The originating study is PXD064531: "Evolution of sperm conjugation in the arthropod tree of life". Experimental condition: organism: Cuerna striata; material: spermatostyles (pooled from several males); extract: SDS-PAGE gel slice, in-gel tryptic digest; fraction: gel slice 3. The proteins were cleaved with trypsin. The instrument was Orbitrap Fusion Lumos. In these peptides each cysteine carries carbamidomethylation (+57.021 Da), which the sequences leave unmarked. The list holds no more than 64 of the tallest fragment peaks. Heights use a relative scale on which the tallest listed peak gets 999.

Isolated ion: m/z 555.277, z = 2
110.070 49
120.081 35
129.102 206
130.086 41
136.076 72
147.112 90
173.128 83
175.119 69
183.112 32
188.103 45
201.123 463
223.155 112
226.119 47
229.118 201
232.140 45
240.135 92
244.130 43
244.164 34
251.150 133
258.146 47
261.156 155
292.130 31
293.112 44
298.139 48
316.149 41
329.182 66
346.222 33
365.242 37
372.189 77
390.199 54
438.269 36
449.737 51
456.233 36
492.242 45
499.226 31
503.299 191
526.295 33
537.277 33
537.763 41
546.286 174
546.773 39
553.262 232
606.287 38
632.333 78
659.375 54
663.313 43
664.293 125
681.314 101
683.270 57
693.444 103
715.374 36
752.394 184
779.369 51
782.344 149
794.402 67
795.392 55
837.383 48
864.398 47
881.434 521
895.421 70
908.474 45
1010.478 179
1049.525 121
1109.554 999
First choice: VESLQYENK (confidence 0.99)
PTMs: none | Formula: C48H76N12O18 | Bond coverage: 8 of 8 | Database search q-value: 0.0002
Marked peaks:
ion	m/z
y_1	147.112
y_2	261.156
y_3	390.199
y_4	553.262
y_5	681.314
y_6	794.402
y_7	881.434
y_8	1010.478
b_2	229.118
b_3	316.149
y_1-H2O	129.102
y_1-NH3	130.086
y_2-NH3	244.130
y_3-H2O	372.189
y_5-H2O	663.313
y_5-NH3	664.293
b_3-H2O	298.139
a_2	201.123
internal SLQ	329.182
internal SLQY	492.242
imm Y	136.076